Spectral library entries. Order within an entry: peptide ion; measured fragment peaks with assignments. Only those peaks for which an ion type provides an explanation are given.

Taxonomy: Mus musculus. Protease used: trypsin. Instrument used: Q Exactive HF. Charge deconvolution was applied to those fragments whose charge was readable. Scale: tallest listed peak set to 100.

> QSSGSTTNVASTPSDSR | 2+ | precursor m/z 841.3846
(198.088, 6%) b(2)-H2O+; (216.099, 6%) b(2)+; (262.151, 54%) y(2)+; (561.263, 84%) y(5)+;
(662.311, 37%) y(6)+; (749.343, 46%) y(7)+; (820.381, 100%) y(8)+; (845.361, 16%) b(9)-NH3+;
(919.449, 6%) y(9)+; (1033.490, 37%) y(10)+; (1134.537, 19%) y(11)+; (1235.593, 24%) y(12)+;
(1466.671, 15%) y(15)+
Confidence: 99%